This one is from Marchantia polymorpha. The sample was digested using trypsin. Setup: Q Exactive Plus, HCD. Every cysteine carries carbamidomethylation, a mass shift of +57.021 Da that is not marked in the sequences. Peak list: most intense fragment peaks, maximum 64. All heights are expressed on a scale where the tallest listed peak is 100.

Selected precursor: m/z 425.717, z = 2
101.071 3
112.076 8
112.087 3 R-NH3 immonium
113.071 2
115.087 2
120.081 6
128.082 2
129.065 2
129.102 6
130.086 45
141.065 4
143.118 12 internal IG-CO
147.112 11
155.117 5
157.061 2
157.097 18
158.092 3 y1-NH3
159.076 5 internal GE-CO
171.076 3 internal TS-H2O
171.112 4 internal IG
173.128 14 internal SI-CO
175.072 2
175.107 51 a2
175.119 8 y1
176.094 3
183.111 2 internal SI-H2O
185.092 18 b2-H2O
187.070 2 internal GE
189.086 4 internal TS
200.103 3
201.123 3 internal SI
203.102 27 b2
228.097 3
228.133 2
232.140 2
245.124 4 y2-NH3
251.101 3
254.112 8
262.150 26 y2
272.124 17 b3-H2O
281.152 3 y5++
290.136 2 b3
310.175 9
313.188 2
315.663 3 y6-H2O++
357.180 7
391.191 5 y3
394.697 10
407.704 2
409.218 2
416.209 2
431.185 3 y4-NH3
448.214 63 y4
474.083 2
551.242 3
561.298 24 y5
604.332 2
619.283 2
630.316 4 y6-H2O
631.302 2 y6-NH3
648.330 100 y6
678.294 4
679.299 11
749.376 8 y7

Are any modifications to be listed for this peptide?
No, none to report.

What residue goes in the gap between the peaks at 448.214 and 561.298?
The residue matching the gap of 113.084 is leucine or isoleucine (L/I), residue mass 113.084.

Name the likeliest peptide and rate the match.
TTSIGESR (confidence 99%)